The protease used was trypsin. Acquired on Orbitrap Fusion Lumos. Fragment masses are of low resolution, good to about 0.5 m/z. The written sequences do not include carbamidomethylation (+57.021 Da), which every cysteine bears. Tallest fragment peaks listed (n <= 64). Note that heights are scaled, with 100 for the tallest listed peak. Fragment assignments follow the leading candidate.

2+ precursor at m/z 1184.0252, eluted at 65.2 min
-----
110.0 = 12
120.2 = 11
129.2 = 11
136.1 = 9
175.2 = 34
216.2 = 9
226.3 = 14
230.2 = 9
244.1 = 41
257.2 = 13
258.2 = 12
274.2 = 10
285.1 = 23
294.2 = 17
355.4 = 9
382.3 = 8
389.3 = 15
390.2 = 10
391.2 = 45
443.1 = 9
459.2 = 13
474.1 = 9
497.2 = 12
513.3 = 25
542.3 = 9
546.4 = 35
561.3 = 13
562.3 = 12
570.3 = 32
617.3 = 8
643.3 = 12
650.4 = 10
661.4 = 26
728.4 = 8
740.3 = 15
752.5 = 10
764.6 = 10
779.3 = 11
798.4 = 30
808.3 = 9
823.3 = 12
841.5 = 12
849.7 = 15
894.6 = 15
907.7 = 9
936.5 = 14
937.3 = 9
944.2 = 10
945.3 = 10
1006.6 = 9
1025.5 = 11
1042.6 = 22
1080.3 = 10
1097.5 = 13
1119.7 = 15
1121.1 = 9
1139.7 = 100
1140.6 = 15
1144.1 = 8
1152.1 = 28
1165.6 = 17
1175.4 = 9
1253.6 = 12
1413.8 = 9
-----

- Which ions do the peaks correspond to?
  175.2 (y1 +R), 459.2 (y5), 546.4 (y6 +S), 661.4 (y7 +D), 798.4 (y8 +H), 945.3 (y9 +F), 1042.6 (y10 +P), 1139.7 (y11 +P), 570.3 (y11^2), 1253.6 (y12 +N), 1413.8 (y13 +C), 907.7 (y17^2), 244.1 (b2 +NE), 391.2 (b3 +F), 740.3 (b6 +YDA), 841.5 (b7 +T), 643.3 (y7-H2O), 1025.5 (y10-NH3), 226.3 (b2-H2O), 823.3 (b7-H2O), 936.5 (b8-H2O), 1097.5 (b9-NH3), 216.2 (a2), 1175.4 (prec-H2O^2), 110.0 (H immonium), 120.2 (F immonium), 136.1 (Y immonium), 1140.6 (y11 13C)

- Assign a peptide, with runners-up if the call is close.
  NEFYDATLCNPPFHDSAAAAR - 0.99

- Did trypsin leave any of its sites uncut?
  No.

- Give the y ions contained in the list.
  y1, y5, y6, y7, y8, y9, y10, y11, y12, y13 and y17.